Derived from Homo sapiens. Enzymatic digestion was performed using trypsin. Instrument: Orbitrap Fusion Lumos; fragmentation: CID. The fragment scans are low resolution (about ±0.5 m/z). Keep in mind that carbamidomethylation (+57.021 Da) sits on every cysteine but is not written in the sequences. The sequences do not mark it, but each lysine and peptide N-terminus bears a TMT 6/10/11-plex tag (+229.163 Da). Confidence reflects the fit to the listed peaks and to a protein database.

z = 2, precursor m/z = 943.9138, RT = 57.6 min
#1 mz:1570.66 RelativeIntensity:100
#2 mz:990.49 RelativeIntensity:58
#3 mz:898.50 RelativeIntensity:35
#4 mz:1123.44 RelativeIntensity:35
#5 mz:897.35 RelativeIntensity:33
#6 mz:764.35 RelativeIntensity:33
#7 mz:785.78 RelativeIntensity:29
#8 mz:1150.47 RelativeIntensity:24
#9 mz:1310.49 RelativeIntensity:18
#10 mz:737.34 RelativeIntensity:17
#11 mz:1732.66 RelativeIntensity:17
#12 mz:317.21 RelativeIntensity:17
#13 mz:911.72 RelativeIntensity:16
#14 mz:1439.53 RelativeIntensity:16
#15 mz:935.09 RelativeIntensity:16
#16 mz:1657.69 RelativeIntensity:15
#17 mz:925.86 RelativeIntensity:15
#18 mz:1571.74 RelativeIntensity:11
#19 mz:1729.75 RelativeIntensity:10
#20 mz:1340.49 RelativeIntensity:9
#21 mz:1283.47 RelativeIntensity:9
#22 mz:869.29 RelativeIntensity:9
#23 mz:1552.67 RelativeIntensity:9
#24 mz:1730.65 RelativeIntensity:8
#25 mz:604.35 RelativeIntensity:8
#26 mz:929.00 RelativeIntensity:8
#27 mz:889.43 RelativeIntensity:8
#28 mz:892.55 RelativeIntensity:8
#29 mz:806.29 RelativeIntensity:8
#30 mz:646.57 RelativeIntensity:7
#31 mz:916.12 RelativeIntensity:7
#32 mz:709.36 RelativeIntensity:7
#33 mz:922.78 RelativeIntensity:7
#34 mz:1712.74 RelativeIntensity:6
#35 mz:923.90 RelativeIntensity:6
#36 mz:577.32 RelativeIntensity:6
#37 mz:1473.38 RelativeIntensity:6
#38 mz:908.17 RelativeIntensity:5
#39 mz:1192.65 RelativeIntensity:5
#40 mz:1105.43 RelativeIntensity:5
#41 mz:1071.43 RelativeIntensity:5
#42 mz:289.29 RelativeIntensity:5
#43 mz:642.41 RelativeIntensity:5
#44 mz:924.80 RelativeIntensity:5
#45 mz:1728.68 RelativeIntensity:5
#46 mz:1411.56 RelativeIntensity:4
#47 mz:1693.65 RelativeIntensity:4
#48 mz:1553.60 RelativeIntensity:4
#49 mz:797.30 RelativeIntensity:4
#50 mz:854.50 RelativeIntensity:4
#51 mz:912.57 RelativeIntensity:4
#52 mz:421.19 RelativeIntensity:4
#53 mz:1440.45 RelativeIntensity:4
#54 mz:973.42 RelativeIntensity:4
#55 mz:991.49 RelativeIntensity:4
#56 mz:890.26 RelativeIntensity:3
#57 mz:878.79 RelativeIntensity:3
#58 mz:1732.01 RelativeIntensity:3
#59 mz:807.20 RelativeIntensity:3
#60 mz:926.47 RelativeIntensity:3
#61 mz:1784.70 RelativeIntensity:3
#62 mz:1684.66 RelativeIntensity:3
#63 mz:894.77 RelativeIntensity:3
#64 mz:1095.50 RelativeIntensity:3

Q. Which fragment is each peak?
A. 289.29 = a1; 317.21 = b1; 577.32 = b3; 604.35 = y5; 709.36 = a4; 737.34 = b4; 764.35 = y6; 785.78 = y12++; 869.29 = a5; 897.35 = b5; 935.09 = prec-H2O++; 973.42 = y8-NH3; 990.49 = y8; 991.49 = y8 isotope; 1095.50 = a7; 1105.43 = b7-H2O; 1123.44 = b7; 1150.47 = y9; 1283.47 = b8; 1310.49 = y10; 1340.49 = b9; 1411.56 = a10; 1439.53 = b10; 1440.45 = b10 isotope; 1552.67 = b11; 1570.66 = y12; 1571.74 = y12 isotope; 1684.66 = a12; 1712.74 = b12

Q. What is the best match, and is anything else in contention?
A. SPYCCPECGVLCR, 99%

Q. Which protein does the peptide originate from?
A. Zinc finger protein 592 (ZNF592, Q92610), residues 766 to 778.

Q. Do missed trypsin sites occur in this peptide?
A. Missed sites: 0.